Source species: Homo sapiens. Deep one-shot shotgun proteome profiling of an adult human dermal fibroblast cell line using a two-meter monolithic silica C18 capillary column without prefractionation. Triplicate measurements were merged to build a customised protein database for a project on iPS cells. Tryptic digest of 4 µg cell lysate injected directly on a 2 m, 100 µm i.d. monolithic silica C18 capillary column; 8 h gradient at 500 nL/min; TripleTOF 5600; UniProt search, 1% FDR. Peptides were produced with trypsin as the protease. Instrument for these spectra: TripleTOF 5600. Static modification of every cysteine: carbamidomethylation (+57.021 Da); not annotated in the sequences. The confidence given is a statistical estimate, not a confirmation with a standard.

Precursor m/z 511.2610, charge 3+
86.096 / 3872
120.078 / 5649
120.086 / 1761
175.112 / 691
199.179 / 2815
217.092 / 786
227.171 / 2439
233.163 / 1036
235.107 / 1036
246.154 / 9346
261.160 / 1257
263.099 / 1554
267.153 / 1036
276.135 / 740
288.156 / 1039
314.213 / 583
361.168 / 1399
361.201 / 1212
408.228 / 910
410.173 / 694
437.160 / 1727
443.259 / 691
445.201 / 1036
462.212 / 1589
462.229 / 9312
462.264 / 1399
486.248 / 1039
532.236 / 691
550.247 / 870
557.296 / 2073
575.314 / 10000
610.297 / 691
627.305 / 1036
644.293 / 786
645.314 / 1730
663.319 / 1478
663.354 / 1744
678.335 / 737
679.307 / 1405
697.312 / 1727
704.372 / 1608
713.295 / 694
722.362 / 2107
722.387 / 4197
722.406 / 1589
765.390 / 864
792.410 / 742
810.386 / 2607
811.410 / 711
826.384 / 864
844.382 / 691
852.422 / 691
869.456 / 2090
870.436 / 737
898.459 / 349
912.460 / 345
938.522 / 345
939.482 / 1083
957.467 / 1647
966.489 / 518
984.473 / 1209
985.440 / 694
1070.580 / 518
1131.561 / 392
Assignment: LLSSFDFFLTDAR [0.99]
Calculated mass: 1530.7718 Da
Intensity explained: 60%
Cleavages seen: 8 of 12
Precursor neutral mass: 1530.761 Da
Order not shown by the fragments: L1-S3, T10-D11, A12-R13
Labelled peaks:
86.096 / 3872 immonium L/I
120.078 / 5649 immonium F
120.086 / 1761 n/a
175.112 / 691 n/a
199.179 / 2815 a2
217.092 / 786 n/a
227.171 / 2439 n/a
233.163 / 1036 int(FL-CO)
235.107 / 1036 int(SF)
246.154 / 9346 y2
261.160 / 1257 int(FL)
263.099 / 1554 n/a
267.153 / 1036 n/a
276.135 / 740 n/a
288.156 / 1039 y5(2+)
314.213 / 583 b3
361.168 / 1399 n/a
361.201 / 1212 n/a
408.228 / 910 int(FFL)
410.173 / 694 int(FDF)
437.160 / 1727 n/a
443.259 / 691 n/a
445.201 / 1036 y4-NH3
462.212 / 1589 n/a
462.229 / 9312 y4
462.264 / 1399 n/a
486.248 / 1039 n/a
532.236 / 691 n/a
550.247 / 870 n/a
557.296 / 2073 y5-H2O
575.314 / 10000 y5
610.297 / 691 n/a
627.305 / 1036 n/a
644.293 / 786 y11-H2O(2+)
645.314 / 1730 b6-H2O
663.319 / 1478 n/a
663.354 / 1744 n/a
678.335 / 737 n/a
679.307 / 1405 n/a
697.312 / 1727 n/a
704.372 / 1608 y6-H2O
713.295 / 694 n/a
722.362 / 2107 n/a
722.387 / 4197 y6
722.406 / 1589 n/a
765.390 / 864 n/a
792.410 / 742 n/a
810.386 / 2607 n/a
811.410 / 711 n/a
826.384 / 864 n/a
844.382 / 691 n/a
852.422 / 691 y7-NH3
869.456 / 2090 y7
870.436 / 737 n/a
898.459 / 349 n/a
912.460 / 345 n/a
938.522 / 345 n/a
939.482 / 1083 n/a
957.467 / 1647 b8
966.489 / 518 n/a
984.473 / 1209 y8
985.440 / 694 n/a
1070.580 / 518 n/a
1131.561 / 392 y9